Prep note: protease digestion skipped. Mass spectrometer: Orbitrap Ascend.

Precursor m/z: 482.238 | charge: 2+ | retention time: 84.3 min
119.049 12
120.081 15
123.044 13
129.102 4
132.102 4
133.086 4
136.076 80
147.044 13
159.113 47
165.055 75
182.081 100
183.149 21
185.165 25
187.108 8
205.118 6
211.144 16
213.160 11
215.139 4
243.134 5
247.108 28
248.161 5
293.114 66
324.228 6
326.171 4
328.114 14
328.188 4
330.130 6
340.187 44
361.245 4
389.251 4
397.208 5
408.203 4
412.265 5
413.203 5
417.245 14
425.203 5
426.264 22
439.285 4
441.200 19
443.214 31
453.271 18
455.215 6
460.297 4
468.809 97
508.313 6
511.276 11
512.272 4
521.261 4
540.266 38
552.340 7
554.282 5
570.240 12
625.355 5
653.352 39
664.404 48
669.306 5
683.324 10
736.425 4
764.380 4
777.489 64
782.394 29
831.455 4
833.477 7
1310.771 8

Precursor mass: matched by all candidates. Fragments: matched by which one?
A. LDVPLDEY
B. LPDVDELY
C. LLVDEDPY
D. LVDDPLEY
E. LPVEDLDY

Best fit: D

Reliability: 99%
Peak labels:
mz,ion
136.076,Y immonium
182.081,y_1
185.165,a_2
213.160,b_2
293.114,y_2-18
326.171,DPL internal
328.114,DDP internal
328.188,b_3
330.130,VDD internal
340.187,PLE internal
425.203,b_4-18
441.200,DDPL internal
443.214,b_4
455.215,DPLE internal
512.272,a_5
521.261,y_4
540.266,b_5
625.355,a_6
653.352,b_6
764.380,b_7-18
782.394,b_7